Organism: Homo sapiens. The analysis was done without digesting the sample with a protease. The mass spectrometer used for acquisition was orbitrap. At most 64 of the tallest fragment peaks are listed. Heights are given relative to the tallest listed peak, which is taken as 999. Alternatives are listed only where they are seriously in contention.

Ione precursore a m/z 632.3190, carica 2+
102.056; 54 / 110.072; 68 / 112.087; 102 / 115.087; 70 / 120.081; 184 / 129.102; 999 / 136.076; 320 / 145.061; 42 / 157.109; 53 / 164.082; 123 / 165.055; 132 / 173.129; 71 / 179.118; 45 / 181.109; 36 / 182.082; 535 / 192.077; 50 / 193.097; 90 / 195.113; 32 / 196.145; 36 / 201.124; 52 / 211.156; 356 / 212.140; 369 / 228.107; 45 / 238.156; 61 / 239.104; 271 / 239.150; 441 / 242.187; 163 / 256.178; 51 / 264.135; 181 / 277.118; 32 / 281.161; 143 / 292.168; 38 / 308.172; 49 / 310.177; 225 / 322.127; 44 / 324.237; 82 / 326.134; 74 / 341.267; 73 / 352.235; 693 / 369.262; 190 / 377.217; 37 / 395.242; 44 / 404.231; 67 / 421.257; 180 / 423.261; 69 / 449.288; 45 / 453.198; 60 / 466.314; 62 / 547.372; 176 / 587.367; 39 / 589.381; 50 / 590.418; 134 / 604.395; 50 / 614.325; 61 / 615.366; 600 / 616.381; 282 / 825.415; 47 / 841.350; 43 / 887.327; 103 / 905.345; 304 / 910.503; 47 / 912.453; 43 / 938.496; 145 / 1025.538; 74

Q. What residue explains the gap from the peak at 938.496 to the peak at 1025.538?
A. Measured gap 87.042 versus residue mass 87.032: a match to serine (S).

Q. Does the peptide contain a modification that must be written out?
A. No modification to report.

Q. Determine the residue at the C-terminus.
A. Tyrosine, symbol Y.

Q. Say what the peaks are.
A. [(182.082, "y1 +Y"), (239.104, "y2 +G"), (326.134, "y3 +S"), (292.168, "b2 +KY"), (825.415, "b6"), (938.496, "b7 +L"), (1025.538, "b8 +S"), (910.503, "a7"), (102.056, "immonium E"), (120.081, "immonium F"), (136.076, "immonium Y")]

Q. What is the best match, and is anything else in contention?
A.
1) KYKEFELSGY | 99%

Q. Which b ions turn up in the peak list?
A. b2, b6, b7 and b8.

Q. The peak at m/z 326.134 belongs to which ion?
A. m/z: 326.134 | Ion: y3 | Description: the last 3 residues (SGY), charge 1+

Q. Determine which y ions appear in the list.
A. y1, y2 and y3.

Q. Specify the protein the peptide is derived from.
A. DNA mismatch repair protein Mlh3 (MLH3, Q9UHC1), residues 229 to 238.